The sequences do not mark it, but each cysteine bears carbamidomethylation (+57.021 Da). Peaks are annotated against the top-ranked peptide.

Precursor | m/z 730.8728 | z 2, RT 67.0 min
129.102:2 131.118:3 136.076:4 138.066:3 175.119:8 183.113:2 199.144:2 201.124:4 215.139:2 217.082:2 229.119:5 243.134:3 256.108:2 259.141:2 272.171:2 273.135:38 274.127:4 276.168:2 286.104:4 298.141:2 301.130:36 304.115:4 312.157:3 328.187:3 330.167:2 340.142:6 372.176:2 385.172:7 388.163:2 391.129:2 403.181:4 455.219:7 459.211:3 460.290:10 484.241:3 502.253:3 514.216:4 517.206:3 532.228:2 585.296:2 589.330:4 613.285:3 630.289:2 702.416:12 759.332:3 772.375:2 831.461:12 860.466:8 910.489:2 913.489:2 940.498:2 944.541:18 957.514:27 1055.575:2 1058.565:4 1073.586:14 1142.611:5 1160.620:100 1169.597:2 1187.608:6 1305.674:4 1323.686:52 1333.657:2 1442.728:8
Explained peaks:
136.076  immonium Y
175.119  y1
215.139  internal-IT
217.082  internal-SE
243.134  internal-EL
259.141  y2-17
273.135  a2
276.168  y2
301.130  b2
312.157  internal-SEL-18
330.167  internal-SEL
372.176  internal-ELE
388.163  b3
459.211  internal-SELE
460.290  y4
517.206  b4
589.330  y5
630.289  b5
702.416  y6
759.332  b6
831.461  y7
944.541  y8
1055.575  y9-18
1073.586  y9
1142.611  y10-18
1160.620  y10
1305.674  y11-18
1323.686  y11
Possible peptides: {"HYSELELEAITR": "99%"}
Modifications: none | Formula: C64H101N17O22 | Calculated mass: 1459.7307 Da | Mass error: +0.2 ppm | Explained intensity: 70% | Cleavages seen: 10 of 11 | From protein: glutamate dehydrogenase [NAD(P)(+)] (g.38280, A0A1B6EWB4) | Protein positions: 178-189 | Measured neutral mass: 1459.731 Da | Residues whose order the peaks leave open: A9-I10

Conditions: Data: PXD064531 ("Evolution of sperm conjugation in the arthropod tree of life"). The sample: organism: Cuerna striata; material: spermatostyles (pooled from several males); extract: SDS-PAGE gel slice, in-gel tryptic digest; fraction: gel slice 3. Proteolysis: trypsin. Mass spectrometer: Orbitrap Fusion Lumos.